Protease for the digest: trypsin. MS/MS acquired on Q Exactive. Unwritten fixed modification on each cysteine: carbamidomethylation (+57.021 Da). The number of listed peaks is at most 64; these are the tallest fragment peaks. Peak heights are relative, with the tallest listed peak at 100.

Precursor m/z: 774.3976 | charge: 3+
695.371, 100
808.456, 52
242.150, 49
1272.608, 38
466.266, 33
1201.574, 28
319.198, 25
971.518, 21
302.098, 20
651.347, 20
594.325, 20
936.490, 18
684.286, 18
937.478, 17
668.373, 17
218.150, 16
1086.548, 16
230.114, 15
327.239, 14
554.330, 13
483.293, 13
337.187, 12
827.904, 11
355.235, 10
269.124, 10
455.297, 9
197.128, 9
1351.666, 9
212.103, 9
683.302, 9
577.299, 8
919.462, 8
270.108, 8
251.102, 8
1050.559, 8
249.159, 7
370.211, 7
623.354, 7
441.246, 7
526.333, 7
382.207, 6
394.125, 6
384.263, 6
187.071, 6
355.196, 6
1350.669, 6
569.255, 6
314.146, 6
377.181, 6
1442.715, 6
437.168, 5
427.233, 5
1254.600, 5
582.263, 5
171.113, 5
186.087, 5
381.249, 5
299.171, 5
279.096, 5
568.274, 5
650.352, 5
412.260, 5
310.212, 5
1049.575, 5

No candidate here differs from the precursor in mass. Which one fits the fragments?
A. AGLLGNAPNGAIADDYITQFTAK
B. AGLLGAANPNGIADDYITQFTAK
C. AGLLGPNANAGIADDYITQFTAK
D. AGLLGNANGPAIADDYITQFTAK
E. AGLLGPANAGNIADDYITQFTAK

It's B: AGLLGAANPNGIADDYITQFTAK. b and y ions with a match: 16 for A, 20 for B, 18 for C, 16 for D and 16 for E.

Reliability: very high
Ion assignments: 171.11 is int GL; 186.09 is int AN; 187.07 is int AD; 212.10 is int NP; 218.15 is y2; 230.11 is int TQ; 242.15 is b3; 251.10 is int DY-CO; 269.12 is int PNG; 279.10 is int DY; 302.10 is int ADD; 314.15 is int GAAN; 319.20 is y3; 327.24 is a4; 355.24 is b4; 377.18 is int TQF; 382.21 is int PNGI; 384.26 is a5; 394.13 is int DDY; 412.26 is b5; 455.30 is a6; 466.27 is y4; 483.29 is b6; 526.33 is a7; 554.33 is b7; 568.27 is int PNGIAD; 577.30 is y5-NH3; 594.33 is y5; 651.35 is b8-NH3; 668.37 is b8; 695.37 is y6; 808.46 is y7; 919.46 is b11-NH3; 936.49 is b11; 971.52 is y8; 1049.58 is b12; 1086.55 is y9; 1201.57 is y10; 1254.60 is y11-H2O; 1272.61 is y11; 1350.67 is b15; 1351.67 is b15 isotope; 1442.72 is y13